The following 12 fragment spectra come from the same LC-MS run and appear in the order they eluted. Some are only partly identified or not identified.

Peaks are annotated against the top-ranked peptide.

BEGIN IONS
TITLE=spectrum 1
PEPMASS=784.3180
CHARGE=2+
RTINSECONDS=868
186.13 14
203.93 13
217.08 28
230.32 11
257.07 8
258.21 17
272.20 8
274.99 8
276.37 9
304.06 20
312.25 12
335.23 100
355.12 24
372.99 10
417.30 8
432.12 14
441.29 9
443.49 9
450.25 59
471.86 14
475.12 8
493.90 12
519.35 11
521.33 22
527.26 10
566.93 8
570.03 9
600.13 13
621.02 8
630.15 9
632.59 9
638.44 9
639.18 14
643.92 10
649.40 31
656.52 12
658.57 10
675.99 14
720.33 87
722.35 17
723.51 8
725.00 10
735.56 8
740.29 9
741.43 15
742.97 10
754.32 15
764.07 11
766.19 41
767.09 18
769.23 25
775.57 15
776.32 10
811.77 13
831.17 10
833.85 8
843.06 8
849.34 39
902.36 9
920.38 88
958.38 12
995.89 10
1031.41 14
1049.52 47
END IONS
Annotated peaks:
  335.23 y2+ +C(cam)R
  450.25 y3+ +N(deam)
  521.33 y4+ +A
  649.40 y5+ +Q
  720.33 y6+ +A
  849.34 y7+ +E
  920.38 y8+ +A
  1049.52 y9+ +E
  217.08 b2+ +TD
  304.06 b3+ +S
  519.35 b5+ +SQ
  432.12 y3-H2O+
  630.15 b6-H2O+
  902.36 b9-NH3+ or y8-H2O+
  775.57 precursor-H2O++
Best hit: TDSSQEAEAQAN(deam)C(cam)R
Confidence in the match: 0.98
Mods: deamidation on N12 and carbamidomethylation on C13
Error: -0.1 ppm
From protein: Exportin-5 (Xpo5, Q924C1)
Taxon: Mus musculus
Order not shown by the fragments: T1-D2, S4-Q5, C13-R14

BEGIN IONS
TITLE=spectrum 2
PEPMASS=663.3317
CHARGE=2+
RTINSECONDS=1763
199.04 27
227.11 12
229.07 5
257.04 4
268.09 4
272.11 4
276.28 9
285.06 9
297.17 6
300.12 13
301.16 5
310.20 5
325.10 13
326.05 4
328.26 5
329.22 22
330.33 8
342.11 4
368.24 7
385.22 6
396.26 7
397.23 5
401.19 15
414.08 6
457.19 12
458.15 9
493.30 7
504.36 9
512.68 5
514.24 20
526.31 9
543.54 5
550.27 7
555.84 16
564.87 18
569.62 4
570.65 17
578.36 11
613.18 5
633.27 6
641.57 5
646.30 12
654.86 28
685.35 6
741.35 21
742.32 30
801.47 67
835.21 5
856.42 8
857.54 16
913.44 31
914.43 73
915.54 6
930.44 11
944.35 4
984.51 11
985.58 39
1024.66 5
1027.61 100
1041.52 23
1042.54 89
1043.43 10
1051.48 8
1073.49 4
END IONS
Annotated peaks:
  272.11 y2+ +PR
  329.22 y3+ +G
  457.19 y4+ +Q
  685.35 y6+ +N(deam)L
  742.32 y7+ +G
  856.42 y8+ +N
  913.44 y9+ +G
  984.51 y10+ +A
  1041.52 y11+ +G
  285.06 b3+ +GNL
  342.11 b4+ +G
  268.09 b3-NH3+
  325.10 b4-NH3+
  396.26 b5-NH3+
  385.22 a5+
Best hit: GNLGAGNGN(deam)LQGPR
Confidence in the match: 0.70
Other possibilities: GNLGAGN(deam)GNLQGPR (prob. 0.25)
Too few site-determining ions to place the modification firmly.

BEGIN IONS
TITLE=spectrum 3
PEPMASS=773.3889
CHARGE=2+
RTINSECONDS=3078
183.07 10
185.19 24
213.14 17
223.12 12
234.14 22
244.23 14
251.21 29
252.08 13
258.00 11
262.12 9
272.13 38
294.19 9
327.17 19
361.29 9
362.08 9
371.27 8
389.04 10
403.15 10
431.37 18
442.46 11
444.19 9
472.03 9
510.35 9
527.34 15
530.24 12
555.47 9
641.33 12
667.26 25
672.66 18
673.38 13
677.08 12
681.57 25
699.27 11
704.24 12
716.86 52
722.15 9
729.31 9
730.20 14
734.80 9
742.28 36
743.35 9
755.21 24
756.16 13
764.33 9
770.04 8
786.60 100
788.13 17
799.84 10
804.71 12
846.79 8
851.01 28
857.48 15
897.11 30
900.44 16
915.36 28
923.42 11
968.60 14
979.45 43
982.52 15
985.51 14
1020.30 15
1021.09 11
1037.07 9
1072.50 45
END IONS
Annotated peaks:
  294.19 y2+ +FK
  431.37 y3+ +H
  530.24 y4+ +V
  742.28 y6+ +PD
  857.48 y7+ +D
  985.51 y8+ +Q
  1072.50 y9+ +S
  667.26 y11++ +NF
  716.86 y12++ +V
  213.14 b2+ +IV
  327.17 b3+ +N
  185.19 a2+
  764.33 precursor-H2O++
  743.35 y6+ isotope
Best hit: IVNFSQDPDVHFK
Confidence in the match: 0.99
Mods: none
Error: +0.6 ppm
Termini: one end was not made by the enzyme
Order not shown by the fragments: P8-D9, F12-K13

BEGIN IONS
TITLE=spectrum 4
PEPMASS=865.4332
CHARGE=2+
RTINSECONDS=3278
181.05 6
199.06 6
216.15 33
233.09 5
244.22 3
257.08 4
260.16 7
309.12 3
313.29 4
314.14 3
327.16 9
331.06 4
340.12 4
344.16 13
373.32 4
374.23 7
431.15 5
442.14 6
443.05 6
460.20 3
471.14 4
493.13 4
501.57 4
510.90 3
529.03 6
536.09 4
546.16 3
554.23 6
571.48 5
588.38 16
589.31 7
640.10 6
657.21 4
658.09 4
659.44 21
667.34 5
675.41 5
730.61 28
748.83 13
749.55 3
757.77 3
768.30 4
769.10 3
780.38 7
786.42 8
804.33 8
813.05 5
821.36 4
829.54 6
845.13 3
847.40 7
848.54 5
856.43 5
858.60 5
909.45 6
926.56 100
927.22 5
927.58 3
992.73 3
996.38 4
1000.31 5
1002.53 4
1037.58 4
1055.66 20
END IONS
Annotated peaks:
  260.16 y2+ +LK
  373.32 y3+ +L
  588.38 y5+ +SQ
  659.44 y6+ +A
  730.61 y7+ +A
  829.54 y8+ +V
  926.56 y9+ +P
  1055.66 y10+ +E
  216.15 b2+ +SQ
  344.16 b3+ +Q
  431.15 b4+ +S
  546.16 b5+ +D
  675.41 b6+ +E
  804.33 b7+ +E
  1037.58 y10-H2O+
  748.83 y14-H2O++
  199.06 b2-NH3+
  327.16 b3-NH3+
  657.21 b6-H2O+
  786.42 b7-H2O+
  589.31 y5+ isotope
Best hit: SQQSDEEPVAASQLLK
Confidence in the match: 0.99
Mods: none
Error: -0.7 ppm
From protein: E3 ubiquitin-protein ligase UBR4 (Ubr4, A2AN08)
Taxon: Mus musculus
Order not shown by the fragments: S1-Q2, S12-Q13, L15-K16

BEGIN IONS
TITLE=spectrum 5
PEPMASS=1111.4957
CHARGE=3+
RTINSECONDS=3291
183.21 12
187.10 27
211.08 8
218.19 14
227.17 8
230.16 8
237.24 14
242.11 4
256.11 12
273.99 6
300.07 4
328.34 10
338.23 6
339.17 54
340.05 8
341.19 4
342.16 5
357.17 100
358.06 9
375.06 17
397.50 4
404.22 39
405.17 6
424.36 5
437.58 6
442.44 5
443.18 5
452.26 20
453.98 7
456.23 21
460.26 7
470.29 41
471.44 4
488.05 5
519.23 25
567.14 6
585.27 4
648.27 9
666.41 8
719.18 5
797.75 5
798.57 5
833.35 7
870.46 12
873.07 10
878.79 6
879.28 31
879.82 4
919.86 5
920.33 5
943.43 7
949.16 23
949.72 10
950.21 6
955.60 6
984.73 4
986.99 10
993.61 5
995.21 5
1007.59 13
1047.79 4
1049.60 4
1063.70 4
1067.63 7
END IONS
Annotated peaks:
  218.19 y2+ +AK
  404.22 y4+ +GE
  519.23 y5+ +N(deam)
  648.27 y6+ +E
  833.35 y8+ +NA
  870.46 y15++
  919.86 y16++ +V
  879.28 y23+++
  949.16 y25+++ +PI
  986.99 y26+++ +I
  187.10 b2+ +DA
  375.06 b4+ +ST
  585.27 b6+ +IP
  1063.70 b19++
  256.11 b3-H2O+
  357.17 b4-H2O+
  470.29 b5-H2O+
  1007.59 b10-H2O+
  460.26 a5+
  358.06 b4-H2O+ isotope
  405.17 y4+ isotope
  471.44 b5-H2O+ isotope
Best hit: DASTIPIPETKPEDVKDEC(cam)NMENAEN(deam)GEAK
Confidence in the match: 0.90
Mods: carbamidomethylation on C19 and deamidation on N26
Error: -1.7 ppm
From protein: High mobility group nucleosome-binding domain-containing protein 5 (Hmgn5, Q9JL35)
Taxon: Mus musculus
Order not shown by the fragments: D1-A2, S3-T4, P8-D14, K16-C19, N20-E22, N23-A24, G27-E28, A29-K30

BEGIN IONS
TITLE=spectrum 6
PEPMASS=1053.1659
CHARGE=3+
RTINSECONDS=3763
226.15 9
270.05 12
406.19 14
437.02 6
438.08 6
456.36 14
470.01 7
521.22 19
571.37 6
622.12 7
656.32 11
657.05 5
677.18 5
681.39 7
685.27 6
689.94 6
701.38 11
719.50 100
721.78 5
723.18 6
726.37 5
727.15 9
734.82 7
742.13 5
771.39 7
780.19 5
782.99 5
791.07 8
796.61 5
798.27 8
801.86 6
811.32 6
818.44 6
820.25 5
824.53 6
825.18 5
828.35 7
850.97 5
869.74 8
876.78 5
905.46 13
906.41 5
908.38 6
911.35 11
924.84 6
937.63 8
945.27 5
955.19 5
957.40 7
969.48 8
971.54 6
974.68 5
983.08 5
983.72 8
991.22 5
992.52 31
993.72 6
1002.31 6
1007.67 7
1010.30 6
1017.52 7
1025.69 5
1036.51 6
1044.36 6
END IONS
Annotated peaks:
  406.19 y4+
  521.22 y5+ +N(deam)
  719.50 y7+ +PT
  905.46 y9+ +SV
  992.52 y10+ +S
  456.36 b5+
  681.39 b7+ +PK
  1036.51 b11+
  869.74 b18++
  969.48 b20++ +LS
  701.38 y7-H2O+
  226.15 b3-H2O+
  906.41 y9+ isotope
Best hit: VSGPDPKPGSNC(cam)SPAQSALSEVSSVPTN(deam)GMAK
Confidence in the match: 0.90
Mods: carbamidomethylation on C12 and deamidation on N28
Error: +1.7 ppm
From protein: Ubiquitin-like modifier-activating enzyme 1 (Uba1, Q02053)
Taxon: Mus musculus
Order not shown by the fragments: V1-D5, P6-K7, P8-N11, C12-A18, L19-S20, E21-V22, S24-V25, P26-T27, G29-K32

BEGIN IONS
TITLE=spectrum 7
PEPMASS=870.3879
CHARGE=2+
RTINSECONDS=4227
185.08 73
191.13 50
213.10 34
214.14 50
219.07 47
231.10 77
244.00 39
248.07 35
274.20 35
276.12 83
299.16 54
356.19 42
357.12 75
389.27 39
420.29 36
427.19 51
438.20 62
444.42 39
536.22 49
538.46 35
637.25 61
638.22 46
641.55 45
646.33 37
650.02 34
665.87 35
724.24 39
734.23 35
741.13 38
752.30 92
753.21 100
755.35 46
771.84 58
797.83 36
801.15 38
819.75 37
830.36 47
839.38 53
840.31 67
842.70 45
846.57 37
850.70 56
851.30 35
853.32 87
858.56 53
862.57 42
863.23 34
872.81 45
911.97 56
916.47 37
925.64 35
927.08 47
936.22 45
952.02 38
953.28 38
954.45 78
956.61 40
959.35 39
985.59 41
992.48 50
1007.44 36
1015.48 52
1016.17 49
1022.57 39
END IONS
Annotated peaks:
  276.12 y2+ +TR
  389.27 y3+ +L
  536.22 y4+ +F
  637.25 y5+ +T
  752.30 y6+ +N(deam)
  839.38 y7+ +S
  420.29 y7++
  953.28 y8+ +N
  219.07 b2+ +AF
  191.13 a2+
Best hit: AFSC(cam)SSFNSN(deam)TFLTR
Confidence in the match: 0.95
Mods: carbamidomethylation on C4 and deamidation on N10
Error: -0.5 ppm
From protein: Ran GTPase-activating protein 1 (Rangap1, P46061)
Taxon: Mus musculus
Order not shown by the fragments: A1-F2, S3-F7, T14-R15

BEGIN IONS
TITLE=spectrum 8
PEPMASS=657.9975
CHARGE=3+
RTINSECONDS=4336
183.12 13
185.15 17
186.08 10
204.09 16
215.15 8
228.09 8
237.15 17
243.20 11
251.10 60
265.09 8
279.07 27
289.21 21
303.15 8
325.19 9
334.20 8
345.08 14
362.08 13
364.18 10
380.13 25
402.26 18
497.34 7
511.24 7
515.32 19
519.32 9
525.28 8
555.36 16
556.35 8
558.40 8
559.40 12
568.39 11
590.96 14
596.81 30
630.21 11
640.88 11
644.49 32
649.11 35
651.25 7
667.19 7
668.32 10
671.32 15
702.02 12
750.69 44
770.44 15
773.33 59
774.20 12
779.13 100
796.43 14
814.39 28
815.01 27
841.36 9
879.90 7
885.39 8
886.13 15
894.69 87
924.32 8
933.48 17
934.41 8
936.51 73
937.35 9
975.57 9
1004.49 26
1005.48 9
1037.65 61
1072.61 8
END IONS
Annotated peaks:
  364.18 y3+ +GC(cam)K
  511.24 y4+ +F
  568.39 y5+ +G
  667.19 y6+ +V
  334.20 y6++
  796.43 y7+ +E
  933.48 y8+ +H
  1004.49 y9+ +A
  559.40 y10++ +L
  651.25 y12++ +AL
  702.02 y13++ +T
  750.69 y14++ +P
  779.13 y15++ +G
  814.39 y16++ +A
  894.69 y17++ +C(cam)
  596.81 y17+++
  185.15 b2+ +AI
  345.08 b3+ +C(cam)
  671.32 b7+
  289.21 y2-H2O+
  644.49 b13-H2O++
  934.41 y8+ isotope
  1005.48 y9+ isotope
Best hit: AIC(cam)AGPTALLAHEVGFGC(cam)K
Confidence in the match: 0.99
Mods: carbamidomethylation on C3 and carbamidomethylation on C18
Error: +0.0 ppm
From protein: Parkinson disease protein 7 homolog (Park7, Q99LX0)
Taxon: Mus musculus
Termini: one end was not made by the enzyme
Order not shown by the fragments: A1-I2, A8-L9, G17-K19

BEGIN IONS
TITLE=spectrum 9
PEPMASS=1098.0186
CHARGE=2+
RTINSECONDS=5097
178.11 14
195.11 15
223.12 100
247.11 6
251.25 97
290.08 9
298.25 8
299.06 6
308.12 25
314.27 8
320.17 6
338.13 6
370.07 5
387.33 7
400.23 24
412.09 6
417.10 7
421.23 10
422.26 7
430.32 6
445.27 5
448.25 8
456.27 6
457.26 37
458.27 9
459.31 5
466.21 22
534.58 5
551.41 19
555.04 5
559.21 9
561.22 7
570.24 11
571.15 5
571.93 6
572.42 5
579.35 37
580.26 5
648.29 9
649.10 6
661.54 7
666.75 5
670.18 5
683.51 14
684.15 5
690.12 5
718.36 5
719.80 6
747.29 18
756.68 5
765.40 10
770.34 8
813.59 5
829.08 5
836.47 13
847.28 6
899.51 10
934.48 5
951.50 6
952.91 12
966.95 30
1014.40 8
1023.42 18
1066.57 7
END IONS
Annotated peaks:
  400.23 y3+ +HLM
  457.26 y4+ +G
  570.24 y5+ +L
  683.51 y6+ +L
  770.34 y7+ +S
  899.51 y8+ +E
  1014.40 y9+ +D
  251.25 b2+ +HI
  338.13 b3+ +S
  466.21 b4+ +Q
  579.35 b5+ +I
  765.40 b7+ +SV
  836.47 b8+ +A
  951.50 b9+ +D
  1066.57 b10+ +D
  966.95 b18++
  320.17 b3-H2O+
  448.25 b4-H2O+
  648.29 b6-H2O+
  934.48 b9-NH3+
  223.12 a2+
  551.41 a5+
  458.27 y4+ isotope
  571.15 y5+ isotope
  580.26 b5+ isotope
Best hit: HISQISVADDDDESLLGHLM
Confidence in the match: 0.99
Mods: none
Error: +0.7 ppm
From protein: Adenosine 5'-monophosphoramidase HINT1 (Hint1, P70349)
Taxon: Mus musculus
Termini: one end was not made by the enzyme
Order not shown by the fragments: H1-I2, S6-V7, L19-M20

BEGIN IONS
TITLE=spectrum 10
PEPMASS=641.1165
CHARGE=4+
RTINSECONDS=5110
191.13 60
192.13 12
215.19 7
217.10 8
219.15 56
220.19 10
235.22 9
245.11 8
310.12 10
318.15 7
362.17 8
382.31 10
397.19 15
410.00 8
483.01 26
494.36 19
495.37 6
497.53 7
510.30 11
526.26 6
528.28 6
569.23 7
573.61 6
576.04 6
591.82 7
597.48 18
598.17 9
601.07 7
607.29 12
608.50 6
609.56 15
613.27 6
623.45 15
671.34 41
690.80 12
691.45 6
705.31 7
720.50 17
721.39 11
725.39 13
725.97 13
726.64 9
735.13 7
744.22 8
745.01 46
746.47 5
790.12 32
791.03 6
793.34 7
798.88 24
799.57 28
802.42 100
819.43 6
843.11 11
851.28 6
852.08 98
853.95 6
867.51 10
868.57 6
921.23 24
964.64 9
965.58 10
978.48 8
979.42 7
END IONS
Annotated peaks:
  397.19 y3+ +HLK
  494.36 y4+ +P
  607.29 y5+ +L
  720.50 y6+ +L
  867.51 y7+ +F
  964.64 y8+ +P
  483.01 y8++
  802.42 y22+++
  609.56 b12++
  690.80 b13++ +Y
  798.88 b15++ +SE
  921.23 b17++ +PF
  725.39 b14-H2O++
  790.12 b15-H2O++
  495.37 y4+ isotope
  868.57 y7+ isotope
Best hit: RAALLNAVLHSAYSEPFLLPHLK as its M+1 isotope
Confidence in the match: 0.90
Mods: none
From protein: Nucleolar protein 11 (Nol11, Q8BJW5)
Taxon: Mus musculus
Order not shown by the fragments: A2-A12, S14-E15, H21-K23

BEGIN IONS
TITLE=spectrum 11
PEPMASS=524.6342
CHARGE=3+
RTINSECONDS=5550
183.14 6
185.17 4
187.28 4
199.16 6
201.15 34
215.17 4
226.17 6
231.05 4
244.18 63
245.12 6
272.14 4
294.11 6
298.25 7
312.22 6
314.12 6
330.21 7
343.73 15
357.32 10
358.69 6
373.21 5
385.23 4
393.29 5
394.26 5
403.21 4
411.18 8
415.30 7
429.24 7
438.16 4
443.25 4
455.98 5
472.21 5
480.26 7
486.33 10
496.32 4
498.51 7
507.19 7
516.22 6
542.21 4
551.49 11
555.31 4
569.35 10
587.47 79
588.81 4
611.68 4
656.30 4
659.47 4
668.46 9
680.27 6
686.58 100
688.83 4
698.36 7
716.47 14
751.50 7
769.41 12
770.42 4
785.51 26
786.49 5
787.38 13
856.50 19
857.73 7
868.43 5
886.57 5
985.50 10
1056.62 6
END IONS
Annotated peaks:
  244.18 y2+ +PK
  357.32 y3+ +I
  486.33 y4+ +E
  343.73 y6++ +VT
  785.51 y7+ +V
  393.29 y7++
  856.50 y8+ +A
  1056.62 y10+ +AE
  201.15 b2+ +SL
  314.12 b3+ +L
  415.30 b4+ +T
  516.22 b5+ +T
  716.47 b7+ +AE
  787.38 b8+ +A
  394.26 b8++
  886.57 b9+ +V
  226.17 y2-H2O+
  668.46 y6-H2O+
  183.14 b2-H2O+
  769.41 b8-H2O+
  569.35 b6-H2O+ or y5-H2O+
  587.47 y5+ or b6+
  686.58 y6+ or y13++
  985.50 y9+ or b10+
  770.42 b8-H2O+ isotope
  786.49 y7+ isotope
Best hit: SLLTTAEAVVTEIPK
Confidence in the match: 0.99
Mods: none
Error: -0.6 ppm
From protein: 60 kDa heat shock protein, mitochondrial (Hspd1, P63038)
Taxon: Mus musculus
Termini: one end was not made by the enzyme
Order not shown by the fragments: S1-L2, A6-E7, V10-T11, P14-K15

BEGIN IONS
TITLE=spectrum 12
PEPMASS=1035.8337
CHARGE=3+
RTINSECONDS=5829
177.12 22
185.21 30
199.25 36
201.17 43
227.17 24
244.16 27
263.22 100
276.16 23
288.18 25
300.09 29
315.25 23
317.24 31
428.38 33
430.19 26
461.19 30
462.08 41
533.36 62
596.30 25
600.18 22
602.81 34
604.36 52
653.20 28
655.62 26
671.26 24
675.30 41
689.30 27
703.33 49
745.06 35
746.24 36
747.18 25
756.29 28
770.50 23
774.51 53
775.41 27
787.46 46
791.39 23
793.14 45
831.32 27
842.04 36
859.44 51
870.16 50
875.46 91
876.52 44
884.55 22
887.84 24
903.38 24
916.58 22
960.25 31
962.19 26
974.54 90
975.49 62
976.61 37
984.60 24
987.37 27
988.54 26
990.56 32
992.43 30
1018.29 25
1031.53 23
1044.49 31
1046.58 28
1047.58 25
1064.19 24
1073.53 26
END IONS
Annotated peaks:
  263.22 y2+ +LM
  1031.53 y20++
  185.21 b2+ +LA
  300.09 b3+ +D
  428.38 b4+ +Q
  689.30 b6+ +C(cam)T
  746.24 b7+ +G
  859.44 b8+ +L
  987.37 b9+ +Q
  1044.49 b10+ +G
  887.84 b16++
  671.26 b6-H2O+
Best hit: LADQC(cam)TGLQGFLVFHSFGGGTGSGFTSLLM
Confidence in the match: 0.90
Other possibilities: TVSNELEEEELATLSEEDIVTAVAAWEK (prob. 0.05)
The evidence is split between these peptides.
Mods: carbamidomethylation on C5
Error: +1.8 ppm
Termini: one end was not made by the enzyme
Order not shown by the fragments: L1-A2, C5-T6, F11-S16, F17-L28, L29-M30

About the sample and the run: This sample is of Mus musculus origin. The peptides result from digestion with trypsin. For these measurements the instrument was Orbitrap Eclipse and fragmentation was done by HCD. MS2 resolution: low (0.5 m/z tolerance).